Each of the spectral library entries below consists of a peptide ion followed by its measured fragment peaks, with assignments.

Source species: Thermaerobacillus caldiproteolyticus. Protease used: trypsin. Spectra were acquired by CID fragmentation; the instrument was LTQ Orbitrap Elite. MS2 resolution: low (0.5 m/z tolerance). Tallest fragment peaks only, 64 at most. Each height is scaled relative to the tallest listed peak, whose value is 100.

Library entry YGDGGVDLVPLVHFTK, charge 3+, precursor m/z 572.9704
221.09 / 10 <b2>
229.23 / 2
328.48 / 2
329.31 / 2
336.19 / 9 <b3>
389.41 / 4 <b8(2+)>
395.31 / 2 <y3>
412.45 / 3
421.31 / 84 <y7(2+)>
421.93 / 12
422.57 / 6
426.27 / 2
438.79 / 5 <b9(2+)>
470.83 / 6 <y8(2+)>
474.31 / 2
510.02 / 2
527.29 / 3
528.12 / 5
531.33 / 2 <b6-H2O>
532.46 / 7 <y4>
533.60 / 3 <y4 isotope>
541.57 / 5
549.27 / 4 <b6>
584.81 / 7
585.55 / 2
628.38 / 2
631.48 / 11 <y5>
632.52 / 3 <y5 isotope>
634.66 / 7 <y11(2+)>
646.37 / 4 <b7-H2O>
647.19 / 2 <b7-H2O isotope>
662.27 / 2
662.95 / 15 <y12(2+)>
663.64 / 2
664.45 / 15 <b7>
665.42 / 4 <b7 isotope>
691.47 / 23 <y13(2+)>
692.27 / 13
695.97 / 3
713.45 / 2
740.22 / 4
744.64 / 3 <y6>
749.01 / 58 <y14(2+)>
749.70 / 25
750.80 / 2
759.38 / 9 <b8-H2O>
760.32 / 9
761.61 / 3
768.59 / 2
777.45 / 81 <b8 or y15(2+)>
778.44 / 52
779.53 / 2
831.52 / 2
841.54 / 100 <y7>
842.49 / 50 <y7 isotope>
843.18 / 5
843.89 / 8
848.72 / 2
858.37 / 11 <b9-H2O>
859.58 / 4
876.57 / 20 <b9>
877.61 / 8 <b9 isotope>
940.81 / 2 <y8>
1168.85 / 2 <y10>
Chance of being right: 0.99

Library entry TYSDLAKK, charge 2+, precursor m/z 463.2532
135.99 / 2
147.15 / 2
148.10 / 1
174.00 / 3
175.19 / 1
192.02 / 3
193.00 / 4
237.07 / 58 <a2>
238.05 / 9
248.20 / 1
265.04 / 13 <b2>
266.20 / 2
275.11 / 3 <y2>
319.28 / 1
331.33 / 1
346.43 / 2
352.21 / 1
387.24 / 2
404.43 / 1
405.23 / 2
407.09 / 1
412.98 / 9 <y7(2+)>
423.60 / 1
424.46 / 1
430.07 / 5
432.73 / 3
433.73 / 1
436.85 / 2
441.43 / 9 <y4-H2O>
445.22 / 5
446.08 / 64
446.93 / 3
449.38 / 1
453.56 / 4
454.44 / 36 <prec-H2O(2+)>
515.25 / 2
562.25 / 1
574.32 / 7 <y5>
575.33 / 2 <y5 isotope>
580.10 / 1
581.43 / 2
606.36 / 3
607.56 / 2
626.54 / 2
633.22 / 4 <b6-H2O>
643.35 / 4 <y6-H2O>
644.56 / 2
651.33 / 4 <b6>
660.73 / 1
661.39 / 100 <y6>
662.36 / 32 <y6 isotope>
663.20 / 2
677.46 / 2
712.37 / 3
761.29 / 1
779.36 / 2
780.42 / 1
792.44 / 3
797.50 / 2
824.50 / 3 <y7>
825.60 / 1 <y7 isotope>
Chance of being right: 0.99